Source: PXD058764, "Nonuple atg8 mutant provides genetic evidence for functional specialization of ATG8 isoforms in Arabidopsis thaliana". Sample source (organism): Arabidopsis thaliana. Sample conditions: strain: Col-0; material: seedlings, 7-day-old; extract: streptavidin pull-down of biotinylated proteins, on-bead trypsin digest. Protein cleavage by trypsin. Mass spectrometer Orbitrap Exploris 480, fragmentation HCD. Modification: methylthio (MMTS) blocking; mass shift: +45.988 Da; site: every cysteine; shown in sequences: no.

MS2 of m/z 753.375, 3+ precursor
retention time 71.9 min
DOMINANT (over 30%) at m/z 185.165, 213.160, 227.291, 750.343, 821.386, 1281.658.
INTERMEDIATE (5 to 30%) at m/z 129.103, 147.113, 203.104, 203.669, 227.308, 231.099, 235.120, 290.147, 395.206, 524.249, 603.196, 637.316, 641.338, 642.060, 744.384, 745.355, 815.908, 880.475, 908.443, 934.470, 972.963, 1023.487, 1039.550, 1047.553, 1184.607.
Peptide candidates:
- LVTEADGYQPHLIAPEQ(+0.98)GYR - 0.98
Chemical formula: C101H152N26O33 | Calculated monoisotopic mass: 2257.1015 Da | Measured neutral mass: 2257.103 Da
Fragment assignments: y3 (395.206), y4 (524.249), y6 (750.343), y7 (821.386), y8 (934.470), y9 (1047.553), y10 (1184.607), y11 (1281.658), y11^2+ (641.338), y16^2+ (908.443), y17^2+ (972.963), y18^2+ (1023.487), b2 (213.160), a2 (185.165), int TE-CO (203.104), int TE (231.099), int PH (235.120)